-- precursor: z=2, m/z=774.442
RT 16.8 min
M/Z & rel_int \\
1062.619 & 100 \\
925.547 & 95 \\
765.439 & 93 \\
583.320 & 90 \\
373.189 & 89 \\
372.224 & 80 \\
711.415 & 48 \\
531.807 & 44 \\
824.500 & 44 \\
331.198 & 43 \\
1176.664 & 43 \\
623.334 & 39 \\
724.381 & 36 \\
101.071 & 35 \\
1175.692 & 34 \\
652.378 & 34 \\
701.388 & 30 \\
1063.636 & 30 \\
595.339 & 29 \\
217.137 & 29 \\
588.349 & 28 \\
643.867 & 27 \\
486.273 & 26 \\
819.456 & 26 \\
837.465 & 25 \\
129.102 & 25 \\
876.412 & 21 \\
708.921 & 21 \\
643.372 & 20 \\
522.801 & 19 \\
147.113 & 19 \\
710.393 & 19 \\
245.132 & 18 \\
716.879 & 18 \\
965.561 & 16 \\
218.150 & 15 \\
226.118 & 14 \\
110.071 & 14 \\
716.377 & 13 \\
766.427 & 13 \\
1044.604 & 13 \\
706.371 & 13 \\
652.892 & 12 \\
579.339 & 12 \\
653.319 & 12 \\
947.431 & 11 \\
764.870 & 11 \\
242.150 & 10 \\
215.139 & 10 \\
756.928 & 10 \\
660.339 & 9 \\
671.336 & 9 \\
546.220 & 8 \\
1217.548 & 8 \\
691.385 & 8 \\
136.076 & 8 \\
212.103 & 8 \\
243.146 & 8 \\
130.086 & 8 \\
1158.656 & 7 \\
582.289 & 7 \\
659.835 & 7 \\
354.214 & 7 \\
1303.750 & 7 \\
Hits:
- MLQLHTIKPNPGAK (prob. 0.99)
Intensity explained: 83% | Bond coverage: 12 of 13 | Observed mass: 1546.869 Da | Residues the ladder does not order: P11-G12
Fragment ions:
- b9, 1062.619
- y9, 925.547
- prec-18(2+), 765.439
- y6, 583.320
- b3, 373.189
- y4, 372.224
- y7, 711.415
- b9(2+), 531.807
- y8, 824.500
- b10, 1176.664
- b5, 623.334
- b6, 724.381
- imm(Q), 101.071
- y11, 1175.692
- y12(2+), 652.378
- b13(2+), 701.388
- a5, 595.339
- a2, 217.137
- y11(2+), 588.349
- y12-17(2+), 643.867
- b4, 486.273
- b7-18, 819.456
- b7, 837.465
- y1-18, 129.102
- y13(2+), 708.921
- y12-18(2+), 643.372
- b9-18(2+), 522.801
- y1, 147.113
- b2, 245.132
- b8, 965.561
- y2, 218.150
- internal PGA, 226.118
- imm(H), 110.071
- b9-18, 1044.604
- b6-18, 706.371
- y11-18(2+), 579.339
- internal LQ, 242.150
- internal TI, 215.139
- internal PN, 212.103
- y1-17, 130.086
- b10-18, 1158.656
- y4-18, 354.214
- y12, 1303.750

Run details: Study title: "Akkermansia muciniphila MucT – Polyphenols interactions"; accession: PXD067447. The sample comes from Akkermansia muciniphila ATCC BAA-835. The sample: strain: MucT (ATCC BAA-835); material: cells; medium: basal medium; treatment: vehicle control; time: 12 h. Proteins were digested with trypsin. Instrument = Orbitrap Exploris 480; fragmentation = HCD.